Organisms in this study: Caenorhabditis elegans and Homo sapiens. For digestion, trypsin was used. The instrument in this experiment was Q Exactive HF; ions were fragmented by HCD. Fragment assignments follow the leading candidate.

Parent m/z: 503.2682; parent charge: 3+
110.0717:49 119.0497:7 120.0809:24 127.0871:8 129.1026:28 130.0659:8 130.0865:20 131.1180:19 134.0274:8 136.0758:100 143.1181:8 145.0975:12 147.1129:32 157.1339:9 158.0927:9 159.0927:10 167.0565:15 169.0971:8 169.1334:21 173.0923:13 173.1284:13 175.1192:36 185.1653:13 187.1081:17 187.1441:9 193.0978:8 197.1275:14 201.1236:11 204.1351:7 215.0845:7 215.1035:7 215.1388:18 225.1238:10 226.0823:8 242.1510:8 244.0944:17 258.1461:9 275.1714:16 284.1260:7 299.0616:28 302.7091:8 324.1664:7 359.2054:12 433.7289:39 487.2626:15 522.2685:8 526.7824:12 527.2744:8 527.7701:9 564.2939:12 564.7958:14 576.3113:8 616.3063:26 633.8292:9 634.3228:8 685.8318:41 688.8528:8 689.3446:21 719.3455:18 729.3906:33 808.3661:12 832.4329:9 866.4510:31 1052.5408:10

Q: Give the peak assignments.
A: 175.1192 y1+ | 359.2054 y3+ | 487.2626 y4+ | 616.3063 y5+ | 729.3906 y6+ | 866.4510 y7+ | 433.7289 y7++ | 1052.5408 y9+ | 526.7824 y9++ | 576.3113 y10++ | 633.8292 y11++ | 242.1510 b2+ | 158.0927 y1-NH3+ | 688.8528 y12-H2O++ | 689.3446 y12-NH3++ | 225.1238 b2-NH3+ | 324.1664 internal-SVH | 110.0717 H immonium

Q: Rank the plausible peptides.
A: IQDVSVHIEQPSR (99%)

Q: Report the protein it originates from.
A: Conserved oligomeric Golgi complex subunit 1 (cogc-1, G5EE66, Caenorhabditis elegans), residues 716 to 728.

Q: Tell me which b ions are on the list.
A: b2.